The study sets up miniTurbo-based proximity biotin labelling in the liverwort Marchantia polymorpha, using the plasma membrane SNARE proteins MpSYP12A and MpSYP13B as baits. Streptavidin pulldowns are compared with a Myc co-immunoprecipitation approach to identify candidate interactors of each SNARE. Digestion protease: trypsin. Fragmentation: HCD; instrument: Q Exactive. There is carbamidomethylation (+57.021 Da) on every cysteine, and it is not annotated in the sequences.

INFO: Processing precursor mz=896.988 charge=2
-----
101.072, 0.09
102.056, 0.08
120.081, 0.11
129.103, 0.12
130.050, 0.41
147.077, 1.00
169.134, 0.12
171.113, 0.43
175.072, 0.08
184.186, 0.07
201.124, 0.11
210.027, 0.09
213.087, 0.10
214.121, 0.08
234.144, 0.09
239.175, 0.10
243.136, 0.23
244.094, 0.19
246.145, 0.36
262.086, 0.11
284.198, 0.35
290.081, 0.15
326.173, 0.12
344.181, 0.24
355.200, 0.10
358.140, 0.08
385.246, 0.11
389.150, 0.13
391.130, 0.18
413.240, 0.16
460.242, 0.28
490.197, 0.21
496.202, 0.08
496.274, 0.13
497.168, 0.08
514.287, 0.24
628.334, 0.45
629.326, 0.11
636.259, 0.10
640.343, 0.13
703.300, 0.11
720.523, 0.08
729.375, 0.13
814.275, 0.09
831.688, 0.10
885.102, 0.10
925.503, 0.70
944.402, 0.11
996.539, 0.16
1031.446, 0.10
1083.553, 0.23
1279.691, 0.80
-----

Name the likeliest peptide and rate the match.
AVIETPVSAPVTPAPESK (prob. 0.99)

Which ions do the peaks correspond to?
102.056 is Imm-E, 129.103 is y1-H2O, 171.113 is b2, 201.124 is int VT, 234.144 is y2, 243.136 is int IE, 284.198 is b3, 326.173 is int IET-H2O, 344.181 is int IET, 355.200 is int PVSA, 385.246 is a4, 413.240 is b4, 460.242 is y4, 496.274 is b5-H2O, 514.287 is b5, 628.334 is y6, 640.343 is y13^2+, 729.375 is y7, 925.503 is y9, 996.539 is y10, 1279.691 is y13

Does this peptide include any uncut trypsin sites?
Missed cleavages: none.

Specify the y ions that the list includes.
y2, y4, y6, y7, y9, y10 and y13.